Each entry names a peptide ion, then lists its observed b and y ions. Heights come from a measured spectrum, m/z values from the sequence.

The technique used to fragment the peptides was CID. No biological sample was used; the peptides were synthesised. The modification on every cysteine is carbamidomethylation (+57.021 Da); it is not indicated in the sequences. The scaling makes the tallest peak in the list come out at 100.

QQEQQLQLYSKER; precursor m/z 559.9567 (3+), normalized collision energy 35
1246.606/1 [b10] 1164.637/1 [y9] 1159.574/1 [b9] 1036.579/1 [y8] 996.511/1 [b8] 923.495/10 [y7] 883.427/1 [b7] 795.436/25 [y6] 775.402/3 [y12^2] 755.368/1 [b6]
752.376/3 [b12^2] 711.373/100 [y11^2] 687.854/1 [b11^2] 682.352/32 [y5] 646.852/35 [y10^2] 642.284/1 [b5] 582.822/37 [y9^2] 519.289/95 [y4] 518.793/95 [y8^2] 514.226/2 [b4]
462.251/34 [y7^2] 432.257/6 [y3] 398.222/22 [y6^2] 386.167/4 [b3] 341.680/21 [y5^2] 304.162/5 [y2] 260.148/5 [y4^2] 257.124/4 [b2] 216.632/1 [y3^2] 175.119/3 [y1]

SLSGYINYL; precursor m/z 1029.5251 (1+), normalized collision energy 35
942.493/1 [y8] 898.430/100 [b8] 829.409/21 [y7] 742.377/5 [y6] 735.367/15 [b7] 685.356/2 [y5] 621.324/18 [b6] 522.292/10 [y4] 508.240/7 [b5] 409.208/2 [y3]
345.177/1 [b4] 295.165/1 [y2] 288.155/1 [b3]

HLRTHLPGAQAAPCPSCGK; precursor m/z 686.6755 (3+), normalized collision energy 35
1413.661/1 [y14] 1300.577/3 [y13] 1253.686/4 [b12] 1203.525/1 [y12] 1182.649/2 [b11] 1146.503/2 [y11] 1111.612/2 [b10] 1075.466/3 [y10] 983.553/5 [b9] 960.980/2 [y18^2]
956.457/4 [b18^2] 947.407/14 [y9] 927.946/1 [b17^2] 912.516/1 [b8] 904.438/8 [y17^2] 876.370/19 [y8] 855.495/1 [b7] 847.931/1 [b16^2] 826.388/1 [y16^2] 805.333/63 [y7]
804.415/3 [b15^2] 758.442/36 [b6] 755.888/7 [b14^2] 708.280/2 [y6] 707.334/6 [y14^2] 650.792/31 [y13^2] 645.358/6 [b5] 627.347/100 [b12^2] 602.266/3 [y12^2] 591.828/50 [b11^2]
573.755/2 [y11^2] 556.310/30 [b10^2] 548.250/12 [y5] 538.237/4 [y10^2] 508.299/1 [b4] 492.280/7 [b9^2] 474.207/1 [y9^2] 456.762/4 [b8^2] 451.197/1 [y4] 438.689/1 [y8^2]
428.251/2 [b7^2] 407.251/1 [b3] 403.170/6 [y7^2] 379.725/7 [b6^2] 364.165/1 [y3] 323.183/1 [b5^2] 251.150/2 [b2] 226.102/1 [y4^2]

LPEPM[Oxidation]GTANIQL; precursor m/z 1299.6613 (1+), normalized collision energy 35
1186.577/13 [y11] 1168.567/43 [b11] 1089.525/4 [y10] 1040.508/48 [b10] 960.482/100 [y9] 927.424/25 [b9] 863.429/14 [y8] 813.381/12 [b8] 742.344/4 [b7] 716.394/3 [y7]
659.372/1 [y6] 641.296/1 [b6] 584.275/4 [b5] 558.325/1 [y5] 487.287/1 [y4] 437.239/1 [b4]

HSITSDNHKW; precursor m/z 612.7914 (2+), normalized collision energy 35
1087.517/8 [y9] 1020.486/1 [b9] 1000.485/15 [y8] 892.391/12 [b8] 887.401/13 [y7] 786.353/5 [y6] 755.332/5 [b7] 699.321/2 [y5] 641.289/16 [b6] 584.294/13 [y4]
544.262/8 [y9^2] 526.262/1 [b5] 510.746/100 [b9^2] 470.251/2 [y3] 446.699/4 [b8^2] 439.230/4 [b4] 378.170/1 [b7^2] 338.182/5 [b3] 333.192/12 [y2] 321.148/1 [b6^2]
225.098/17 [b2] 205.097/1 [y1]

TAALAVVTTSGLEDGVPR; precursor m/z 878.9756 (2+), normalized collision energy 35
1582.832/4 [b17] 1513.822/1 [y15] 1485.780/100 [b16] 1400.738/3 [y14] 1386.711/12 [b15] 1329.701/17 [y13] 1329.690/17 [b14] 1230.632/18 [y12] 1214.663/19 [b13] 1131.564/28 [y11]
1085.620/19 [b12] 1030.516/19 [y10] 972.536/5 [b11] 929.469/35 [y9] 915.515/11 [b10] 842.437/69 [y8] 828.483/14 [b9] 828.452/14 [y17^2] 785.415/20 [y7] 757.415/13 [y15^2]
727.435/10 [b8] 700.873/6 [y14^2] 672.331/29 [y6] 665.354/2 [y13^2] 626.387/13 [b7] 566.286/6 [y11^2] 543.289/20 [y5] 527.319/8 [b6] 465.238/1 [y9^2] 428.262/13 [y4]
428.250/13 [b5] 371.240/10 [y3] 357.213/3 [b4] 272.172/50 [y2]